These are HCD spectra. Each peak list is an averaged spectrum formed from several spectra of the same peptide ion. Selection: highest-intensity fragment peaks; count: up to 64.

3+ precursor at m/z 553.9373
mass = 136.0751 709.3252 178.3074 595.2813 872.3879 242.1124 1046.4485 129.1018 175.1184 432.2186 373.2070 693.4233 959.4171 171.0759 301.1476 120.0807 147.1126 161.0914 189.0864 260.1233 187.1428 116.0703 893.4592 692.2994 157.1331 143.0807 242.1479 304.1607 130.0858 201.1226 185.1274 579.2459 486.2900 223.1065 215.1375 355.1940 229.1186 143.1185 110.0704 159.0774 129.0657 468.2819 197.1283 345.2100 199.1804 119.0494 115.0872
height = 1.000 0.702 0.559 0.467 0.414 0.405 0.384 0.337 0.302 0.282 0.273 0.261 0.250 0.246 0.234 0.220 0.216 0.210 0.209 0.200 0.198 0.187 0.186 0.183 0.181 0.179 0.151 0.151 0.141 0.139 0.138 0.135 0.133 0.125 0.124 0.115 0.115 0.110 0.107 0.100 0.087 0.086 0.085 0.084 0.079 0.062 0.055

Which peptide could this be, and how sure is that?
STALLQSSYNYQER - 99%

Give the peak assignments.
- imm Y, 136.08
- int(AL-28), 157.13
- a2, 161.09
- b2-18, 171.08
- y1, 175.12
- int(AL), 185.13
- b2, 189.09
- b3-18, 242.11
- int(LQ), 242.15
- b3, 260.12
- y2, 304.16
- a4, 345.21
- b4-18, 355.19
- b4, 373.21
- y3, 432.22
- b5-18, 468.28
- b5, 486.29
- y9-17^2, 579.25
- y4, 595.28
- y5-17, 692.30
- y5, 709.33
- y6, 872.39
- y7, 959.42
- y8, 1046.45